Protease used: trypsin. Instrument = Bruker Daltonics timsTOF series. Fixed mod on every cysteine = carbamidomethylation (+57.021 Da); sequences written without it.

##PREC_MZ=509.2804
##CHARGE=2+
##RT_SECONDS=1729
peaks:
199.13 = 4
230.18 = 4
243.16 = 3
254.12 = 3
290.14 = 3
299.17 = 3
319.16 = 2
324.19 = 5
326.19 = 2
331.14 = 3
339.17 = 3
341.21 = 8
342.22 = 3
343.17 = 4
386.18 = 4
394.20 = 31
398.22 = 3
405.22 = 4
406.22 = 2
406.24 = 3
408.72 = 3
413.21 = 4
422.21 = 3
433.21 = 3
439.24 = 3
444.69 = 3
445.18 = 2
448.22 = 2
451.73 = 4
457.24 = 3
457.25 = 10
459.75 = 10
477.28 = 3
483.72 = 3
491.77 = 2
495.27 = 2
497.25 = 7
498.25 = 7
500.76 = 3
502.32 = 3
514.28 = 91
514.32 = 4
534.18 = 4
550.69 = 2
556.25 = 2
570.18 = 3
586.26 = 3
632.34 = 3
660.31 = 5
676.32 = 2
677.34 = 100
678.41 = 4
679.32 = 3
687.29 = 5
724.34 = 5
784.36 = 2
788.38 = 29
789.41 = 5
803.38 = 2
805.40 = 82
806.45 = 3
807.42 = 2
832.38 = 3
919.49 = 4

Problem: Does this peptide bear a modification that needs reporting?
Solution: No reportable modification.

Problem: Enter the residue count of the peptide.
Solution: Number of residues: 9.

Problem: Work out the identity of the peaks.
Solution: 457.25 y4 | 514.28 y5 +G | 677.34 y6 +Y | 339.17 y6(2+) | 805.40 y7 +Q | 459.75 y8(2+) +L | 341.21 b3 +VLQ | 343.17 y3-NH3 | 439.24 y4-H2O | 497.25 y5-NH3 | 660.31 y6-NH3 | 788.38 y7-NH3 | 500.76 parent-NH3(2+)

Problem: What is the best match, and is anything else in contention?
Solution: VLQYGPQGR, 0.99

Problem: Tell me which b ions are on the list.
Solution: b3.

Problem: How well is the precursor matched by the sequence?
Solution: Since the calculated m/z is 509.2774, the error works out to +5.8 ppm.